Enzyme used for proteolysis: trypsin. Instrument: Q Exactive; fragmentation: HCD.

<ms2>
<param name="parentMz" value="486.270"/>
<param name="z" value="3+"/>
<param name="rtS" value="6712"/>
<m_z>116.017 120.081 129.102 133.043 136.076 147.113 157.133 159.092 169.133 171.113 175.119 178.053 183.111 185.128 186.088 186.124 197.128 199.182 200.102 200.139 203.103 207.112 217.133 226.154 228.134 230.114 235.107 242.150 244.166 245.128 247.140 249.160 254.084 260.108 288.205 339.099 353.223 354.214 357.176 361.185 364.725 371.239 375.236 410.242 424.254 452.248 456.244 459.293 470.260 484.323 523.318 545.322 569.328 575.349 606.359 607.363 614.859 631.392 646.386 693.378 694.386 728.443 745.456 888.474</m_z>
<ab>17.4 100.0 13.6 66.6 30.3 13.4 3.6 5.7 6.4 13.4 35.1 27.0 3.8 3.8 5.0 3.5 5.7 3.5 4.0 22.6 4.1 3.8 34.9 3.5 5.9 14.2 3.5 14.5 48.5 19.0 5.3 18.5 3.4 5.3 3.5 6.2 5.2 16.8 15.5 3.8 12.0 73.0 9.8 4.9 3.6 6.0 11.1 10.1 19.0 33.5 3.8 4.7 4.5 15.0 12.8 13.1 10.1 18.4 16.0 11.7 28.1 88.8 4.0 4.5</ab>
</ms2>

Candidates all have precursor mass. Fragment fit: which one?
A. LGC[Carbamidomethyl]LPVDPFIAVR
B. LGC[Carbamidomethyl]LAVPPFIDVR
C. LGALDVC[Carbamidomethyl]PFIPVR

Choose C, LGALDVC[Carbamidomethyl]PFIPVR. Matched b and y ion counts: 2 for A, 2 for B and 12 for C.

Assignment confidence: confident
What each peak is: 120.081 [Imm-F] | 728.443 [y6] | 371.239 [y3] | 133.043 [Imm-C(cam)] | 175.119 [y1] | 217.133 [int. PF-CO] | 484.323 [y4] | 245.128 [int. PF] | 470.260 [b5] | 631.392 [y5] | 354.214 [y3-NH3] | 357.176 [int. GALD] | 242.150 [b3] | 171.113 [b2] | 364.725 [y6++] | 169.133 [int. PV-CO] | 452.248 [b5-H2O] | 197.128 [int. PV] | 260.108 [int. VC[Carbamidomethyl]] | 888.474 [y7] | 569.328 [b6] | 185.128 [int. AL] | 157.133 [int. AL-CO] | 186.124 [y3++]